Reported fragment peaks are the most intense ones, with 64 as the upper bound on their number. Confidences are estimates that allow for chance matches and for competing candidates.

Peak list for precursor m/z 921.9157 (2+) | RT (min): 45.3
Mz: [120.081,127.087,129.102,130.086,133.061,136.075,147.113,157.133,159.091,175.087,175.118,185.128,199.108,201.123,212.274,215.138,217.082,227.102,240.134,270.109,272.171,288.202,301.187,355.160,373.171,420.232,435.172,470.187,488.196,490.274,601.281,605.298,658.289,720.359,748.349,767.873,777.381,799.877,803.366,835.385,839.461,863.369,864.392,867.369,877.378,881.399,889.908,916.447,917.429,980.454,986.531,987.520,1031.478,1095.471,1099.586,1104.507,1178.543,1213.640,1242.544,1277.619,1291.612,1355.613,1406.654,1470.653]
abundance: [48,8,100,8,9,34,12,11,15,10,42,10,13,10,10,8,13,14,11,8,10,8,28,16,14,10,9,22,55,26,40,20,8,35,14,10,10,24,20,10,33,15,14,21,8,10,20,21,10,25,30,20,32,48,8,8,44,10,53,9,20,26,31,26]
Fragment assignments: y(1) +R 175.118; y(2) +L 288.202; y(3) +W(ox) 490.274; y(4) +D 605.298; y(6) +M(ox)D 867.369; y(7) +I 980.454; y(8) +D 1095.471; y(9) +F 1242.544; y(10) +L 1355.613; y(11) +D 1470.653; y(12)^2 +K 799.877; y(13)^2 +E 864.392; b(3) +DEK 373.171; b(4) +D 488.196; b(5) +L 601.281; b(6) +F 748.349; b(7) +D 863.369; y(6)-CH4SO 803.366; y(7)-CH4SO 916.447; y(8)-CH4SO 1031.478; y(9)-CH4SO 1178.543; y(11)-CH4SO 1406.654; y(12)-CH4SO^2 767.873; b(3)-H2O 355.160; b(4)-H2O 470.187; a(2) 217.082; a(7) 835.385; precursor-CH4SO^2 889.908; imm. F 120.081; imm. W 159.091
Top hit: DEKDLFDIM(ox)DDW(ox)LR [probable]
Molecular formula: C80H119N19O29S; Theoretical neutral mass: 1841.8142 Da; Mass error: +1.4 ppm; Cleavages seen: 12 of 13; Organism: Arabidopsis thaliana; Measured neutral mass: 1841.817 Da; Residues the ladder does not order: M9-D10

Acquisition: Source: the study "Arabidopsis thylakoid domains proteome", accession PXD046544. The material is from Arabidopsis thaliana. The digesting enzyme was trypsin. Fragment spectra were generated by HCD and measured on Q Exactive.